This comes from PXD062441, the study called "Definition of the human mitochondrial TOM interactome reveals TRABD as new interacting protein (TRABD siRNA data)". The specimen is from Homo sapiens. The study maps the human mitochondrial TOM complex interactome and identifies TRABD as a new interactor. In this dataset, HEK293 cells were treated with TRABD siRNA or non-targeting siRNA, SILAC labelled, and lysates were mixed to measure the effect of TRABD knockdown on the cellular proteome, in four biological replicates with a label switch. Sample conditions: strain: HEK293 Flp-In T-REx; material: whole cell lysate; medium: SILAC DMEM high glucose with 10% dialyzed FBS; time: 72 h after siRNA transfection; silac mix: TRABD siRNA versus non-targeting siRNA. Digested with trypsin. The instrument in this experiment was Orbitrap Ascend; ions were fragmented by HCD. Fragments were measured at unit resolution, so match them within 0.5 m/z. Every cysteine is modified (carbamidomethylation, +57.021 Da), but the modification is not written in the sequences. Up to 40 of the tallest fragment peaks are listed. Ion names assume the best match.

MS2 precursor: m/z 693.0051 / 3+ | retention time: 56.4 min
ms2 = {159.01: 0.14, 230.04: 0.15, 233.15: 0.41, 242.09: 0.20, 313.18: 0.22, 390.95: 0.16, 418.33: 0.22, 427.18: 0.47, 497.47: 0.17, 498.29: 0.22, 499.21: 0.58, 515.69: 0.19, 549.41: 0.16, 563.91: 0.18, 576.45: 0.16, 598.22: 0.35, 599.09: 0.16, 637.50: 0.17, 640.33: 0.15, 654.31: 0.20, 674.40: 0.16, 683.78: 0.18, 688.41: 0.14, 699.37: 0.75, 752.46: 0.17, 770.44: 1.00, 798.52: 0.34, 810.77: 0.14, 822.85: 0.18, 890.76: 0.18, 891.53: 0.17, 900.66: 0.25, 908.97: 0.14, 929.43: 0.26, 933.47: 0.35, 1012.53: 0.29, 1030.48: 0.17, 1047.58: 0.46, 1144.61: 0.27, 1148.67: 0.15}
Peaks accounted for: y2 (242.09) | y3 (313.18) | y4 (499.21) | y5 (598.22) | y6 (699.37) | y7 (770.44) | y8 (933.47) | y9 (1047.58) | y10 (1148.67) | y11(2+) (640.33) | y14(2+) (822.85) | y16(2+) (908.97) | b7 (798.52) | b8 (929.43) | b9 (1030.48) | b9(2+) (515.69) | b10 (1144.61) | b11(2+) (654.31) | y7-H2O (752.46) | y12-H2O(2+) (688.41) | b10-H2O(2+) (563.91) | a2 (233.15) | imm W (159.01) | y5 isotope (599.09)
Best match: LFTAHNNMTNYATVWASK(+8)
Match confidence: confident, 99%
Calculated mass: 2075.9978 Da
Cleavages seen: 12 of 17
From protein: ATP-dependent RNA helicase A (DHX9, Q08211)
Position in protein: 738-755
Protein's organism: Homo sapiens